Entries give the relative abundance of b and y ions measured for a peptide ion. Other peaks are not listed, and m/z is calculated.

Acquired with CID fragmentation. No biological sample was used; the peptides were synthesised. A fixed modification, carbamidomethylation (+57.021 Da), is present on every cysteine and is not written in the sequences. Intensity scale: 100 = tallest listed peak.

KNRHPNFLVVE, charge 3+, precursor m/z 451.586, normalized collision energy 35
148.060   8 = y1; 200.127   1 = b3^2; 243.145   1 = b2; 247.129   7 = y2; 268.656   1 = b4^2
317.183   1 = b5^2; 346.197   1 = y3; 374.204   1 = b6^2; 399.246   1 = b3; 459.281   1 = y4
504.280   1 = b8^2; 536.305   1 = b4; 553.815   26 = b9^2; 603.349   100 = b10^2; 606.350   1 = y5
612.828   1 = y10^2; 633.358   1 = b5; 720.393   1 = y6; 747.401   1 = b6; 817.445   1 = y7
1007.553   1 = b8; 1106.622   1 = b9

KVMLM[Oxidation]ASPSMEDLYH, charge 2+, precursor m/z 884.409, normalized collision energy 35
319.140   18 = y2; 359.211   6 = b3; 432.224   10 = y3; 472.295   13 = b4; 481.246   2 = b9^2
496.213   3 = y8^2; 547.251   15 = y4; 619.331   11 = b5; 668.801   13 = b12^2; 676.294   18 = y5
690.368   21 = b6; 705.307   11 = y12^2; 725.343   8 = b13^2; 777.400   61 = b7; 806.875   100 = b14^2
807.334   38 = y6; 820.362   86 = y14^2; 874.453   1 = b8; 894.366   4 = y7; 961.485   9 = b9
991.419   93 = y8; 1078.451   57 = y9; 1092.525   15 = b10; 1149.488   31 = y10; 1221.568   8 = b11
1296.524   19 = y11; 1336.595   19 = b12; 1409.608   15 = y12; 1449.679   47 = b13; 1540.648   14 = y13
1612.742   89 = b14; 1639.716   10 = y14

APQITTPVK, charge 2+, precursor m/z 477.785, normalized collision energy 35
147.113   1 = y1; 169.097   6 = b2; 246.181   1 = y2; 273.168   1 = y5^2; 297.156   4 = b3
343.234   15 = y3; 393.740   13 = y7^2; 410.240   10 = b4; 442.266   100 = y8^2; 444.282   19 = y4
511.287   7 = b5; 545.329   29 = y5; 612.335   3 = b6; 658.413   32 = y6; 709.388   3 = b7
786.472   29 = y7; 808.456   5 = b8; 883.525   1 = y8

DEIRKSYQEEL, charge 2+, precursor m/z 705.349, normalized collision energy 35
245.077   12 = b2; 261.145   1 = y2; 358.161   3 = b3; 365.198   1 = b6^2; 390.187   3 = y3
446.730   4 = b7^2; 448.722   1 = y7^2; 510.759   9 = b8^2; 514.262   22 = b4; 518.246   23 = y4
526.772   7 = y8^2; 575.280   28 = b9^2; 583.314   100 = y9^2; 639.802   98 = b10^2; 642.357   23 = b5
647.836   91 = y10^2; 681.309   6 = y5; 729.389   10 = b6; 768.341   2 = y6; 892.452   28 = b7
896.436   11 = y7; 1020.511   37 = b8; 1052.537   7 = y8; 1149.553   14 = b9; 1165.621   2 = y9
1278.596   1 = b10; 1294.664   1 = y10